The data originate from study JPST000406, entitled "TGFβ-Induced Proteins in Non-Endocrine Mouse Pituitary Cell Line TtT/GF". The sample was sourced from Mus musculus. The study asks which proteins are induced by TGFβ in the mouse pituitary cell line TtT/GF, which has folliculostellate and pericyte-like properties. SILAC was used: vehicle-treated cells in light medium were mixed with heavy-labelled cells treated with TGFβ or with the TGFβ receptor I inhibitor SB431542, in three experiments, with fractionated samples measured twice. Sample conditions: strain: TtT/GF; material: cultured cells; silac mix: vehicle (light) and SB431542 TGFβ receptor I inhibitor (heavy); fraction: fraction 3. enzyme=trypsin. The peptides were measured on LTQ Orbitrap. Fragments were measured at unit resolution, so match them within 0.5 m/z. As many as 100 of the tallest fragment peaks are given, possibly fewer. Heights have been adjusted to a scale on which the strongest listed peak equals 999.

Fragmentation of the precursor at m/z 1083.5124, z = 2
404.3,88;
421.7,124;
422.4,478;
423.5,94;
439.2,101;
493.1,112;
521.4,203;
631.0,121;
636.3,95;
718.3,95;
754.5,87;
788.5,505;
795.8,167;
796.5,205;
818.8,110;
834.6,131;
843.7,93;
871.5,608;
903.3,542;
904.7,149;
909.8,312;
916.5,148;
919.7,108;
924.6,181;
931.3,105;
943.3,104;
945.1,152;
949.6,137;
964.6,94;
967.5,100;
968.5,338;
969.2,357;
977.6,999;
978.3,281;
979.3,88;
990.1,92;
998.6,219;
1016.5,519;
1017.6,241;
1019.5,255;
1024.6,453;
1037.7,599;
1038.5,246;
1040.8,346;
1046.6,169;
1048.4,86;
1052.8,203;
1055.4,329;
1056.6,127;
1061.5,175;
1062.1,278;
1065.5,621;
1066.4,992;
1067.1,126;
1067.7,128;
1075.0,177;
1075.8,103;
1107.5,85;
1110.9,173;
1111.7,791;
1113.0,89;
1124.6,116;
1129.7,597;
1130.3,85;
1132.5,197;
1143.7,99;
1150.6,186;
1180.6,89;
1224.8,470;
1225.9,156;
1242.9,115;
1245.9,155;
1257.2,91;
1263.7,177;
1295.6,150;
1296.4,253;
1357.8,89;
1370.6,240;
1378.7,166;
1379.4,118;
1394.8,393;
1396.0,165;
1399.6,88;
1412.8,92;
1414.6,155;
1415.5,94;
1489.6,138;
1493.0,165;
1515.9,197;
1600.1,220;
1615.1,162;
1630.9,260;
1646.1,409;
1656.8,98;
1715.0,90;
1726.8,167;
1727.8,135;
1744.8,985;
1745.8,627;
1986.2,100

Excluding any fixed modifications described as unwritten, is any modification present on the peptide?
Yes, report carbamidomethylation on C14 and a heavy SILAC label on K20.

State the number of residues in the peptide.
Residue count: 20.

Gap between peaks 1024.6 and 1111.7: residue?
The separation is 87.1, consistent with serine (S) at residue mass 87.0.

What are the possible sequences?
MSSFGDFVALSDIC[Carbamidomethyl]DVPTAK[Label:13C(6)]
ID confidence: confident, 99%

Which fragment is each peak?
- y4, 422.4
- y4 isotope, 423.5
- y5, 521.4
- b7-18, 754.5
- y7, 796.5
- b8, 871.5
- y8, 909.8
- b9-18, 924.6
- y17^2+, 931.3
- y9, 1024.6
- y10, 1111.7
- b11-18, 1124.6
- y11, 1224.8
- y11 isotope, 1225.9
- b13, 1370.6
- y13, 1394.8
- y15, 1656.8
- b16-18, 1726.8
- b16-18 isotope, 1727.8
- b16, 1744.8
- b16 isotope, 1745.8

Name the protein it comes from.
Bifunctional purine biosynthesis protein ATIC (Atic, Q9CWJ9), residues 312 to 331.

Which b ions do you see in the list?
b8, b13 and b16.

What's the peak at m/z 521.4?
The ion y5 accounts for m/z 521.4: the last 5 residues (VPTAK), charge 1+.